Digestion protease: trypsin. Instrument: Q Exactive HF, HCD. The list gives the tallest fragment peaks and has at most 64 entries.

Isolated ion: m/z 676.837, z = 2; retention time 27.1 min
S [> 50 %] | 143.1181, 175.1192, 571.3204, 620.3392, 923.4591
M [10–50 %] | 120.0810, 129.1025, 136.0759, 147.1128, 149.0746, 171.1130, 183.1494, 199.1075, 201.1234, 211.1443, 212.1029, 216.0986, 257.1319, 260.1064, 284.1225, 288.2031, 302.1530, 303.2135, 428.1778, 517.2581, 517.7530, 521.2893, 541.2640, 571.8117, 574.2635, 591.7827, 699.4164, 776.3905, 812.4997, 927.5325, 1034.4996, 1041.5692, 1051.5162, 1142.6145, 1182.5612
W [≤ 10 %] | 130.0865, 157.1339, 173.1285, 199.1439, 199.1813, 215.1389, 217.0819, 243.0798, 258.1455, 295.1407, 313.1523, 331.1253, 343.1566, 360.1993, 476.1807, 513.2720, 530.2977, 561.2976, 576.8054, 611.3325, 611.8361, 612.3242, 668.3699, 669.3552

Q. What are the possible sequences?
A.
1. GIMQFTNEEKR [near certain]

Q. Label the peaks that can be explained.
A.
y1 175.1192
y2 303.2135
y4 561.2976
y6 776.3905
y7 923.4591
y8 1051.5162
y9 1182.5612
y9^2 591.7827
b2 171.1130
b3 302.1530
y8-NH3 1034.4996
y8-H2O^2 517.2581
y8-NH3^2 517.7530
a2 143.1181
Imm-F 120.0810

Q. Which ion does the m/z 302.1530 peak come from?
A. At m/z 302.1530: b3, corresponding to the first 3 residues (GIM), charge 1+.

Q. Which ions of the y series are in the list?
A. y1, y2, y4, y6, y7, y8 and y9.